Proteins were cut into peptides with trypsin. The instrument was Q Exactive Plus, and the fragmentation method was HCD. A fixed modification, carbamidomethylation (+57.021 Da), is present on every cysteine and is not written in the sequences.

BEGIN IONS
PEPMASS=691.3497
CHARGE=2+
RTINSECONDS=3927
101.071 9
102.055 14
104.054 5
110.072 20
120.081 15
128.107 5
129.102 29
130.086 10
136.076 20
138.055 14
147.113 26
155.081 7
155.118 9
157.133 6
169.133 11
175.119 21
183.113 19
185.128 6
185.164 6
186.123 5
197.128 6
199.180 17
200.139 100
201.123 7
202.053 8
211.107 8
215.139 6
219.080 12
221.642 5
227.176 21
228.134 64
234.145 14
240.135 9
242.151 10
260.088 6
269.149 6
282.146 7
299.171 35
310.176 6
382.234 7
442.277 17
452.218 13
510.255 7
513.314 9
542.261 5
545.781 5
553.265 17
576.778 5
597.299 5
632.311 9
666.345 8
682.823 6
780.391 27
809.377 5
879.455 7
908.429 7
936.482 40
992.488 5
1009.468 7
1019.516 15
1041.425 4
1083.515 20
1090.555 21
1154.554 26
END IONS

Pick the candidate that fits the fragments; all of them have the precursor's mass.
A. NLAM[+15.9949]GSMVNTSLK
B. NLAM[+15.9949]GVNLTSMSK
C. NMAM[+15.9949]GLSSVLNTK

B
b and y ions matched in the spectrum: 8 for A, 13 for B and 1 for C.

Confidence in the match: 99%
Fragment annotation:
- y1+, 147.113
- y2+, 234.145
- y4+, 452.218
- y5+, 553.265
- y6+, 666.345
- y7+, 780.391
- y8+, 879.455
- y9+, 936.482
- y10+, 1083.515
- y10++, 542.261
- y11+, 1154.554
- b2+, 228.134
- b3+, 299.171
- y1-H2O+, 129.102
- y1-NH3+, 130.086
- y10-CH4SO+, 1019.516
- y11-CH4SO+, 1090.555
- b2-NH3+, 211.107
- b3-NH3+, 282.146
- a2+, 200.139
- int. LA-CO, 157.133
- int. LA, 185.128
- int. LT-H2O, 197.128
- int. LT, 215.139
- int. AM[+15.9949], 219.080
- immonium M, 104.054